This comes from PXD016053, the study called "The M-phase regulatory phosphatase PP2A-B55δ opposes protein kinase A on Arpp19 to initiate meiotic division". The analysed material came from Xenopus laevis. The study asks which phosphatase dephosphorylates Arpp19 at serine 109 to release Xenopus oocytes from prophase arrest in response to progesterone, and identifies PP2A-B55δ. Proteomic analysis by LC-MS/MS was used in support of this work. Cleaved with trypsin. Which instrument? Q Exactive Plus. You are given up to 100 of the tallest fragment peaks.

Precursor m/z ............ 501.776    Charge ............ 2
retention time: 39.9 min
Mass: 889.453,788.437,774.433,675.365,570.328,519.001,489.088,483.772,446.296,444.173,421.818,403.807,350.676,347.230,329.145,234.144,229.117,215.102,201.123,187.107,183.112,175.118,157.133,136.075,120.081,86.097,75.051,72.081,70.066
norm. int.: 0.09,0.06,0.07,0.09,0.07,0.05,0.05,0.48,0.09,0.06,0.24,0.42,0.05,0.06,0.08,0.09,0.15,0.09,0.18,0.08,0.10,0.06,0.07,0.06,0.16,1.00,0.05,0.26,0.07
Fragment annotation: y_2 (234.14), y_3 (347.23), y_4 (446.30), y_6 (675.37), y_7 (774.43), y_8 (889.45), b_2 (229.12), a_2 (201.12), int. DV-CO (187.11), int. DV (215.10), int. DVN (329.15), int. DVND (444.17), immonium V (72.08), immonium L/I (86.10)
Putative peptide: LDVNDVLSK (very strong)
Mods: none; Formula: C43H75N11O16; Explained intensity: 55%; Measured neutral mass: 1001.537 Da; Order taken from the database: N4-D5, S8-K9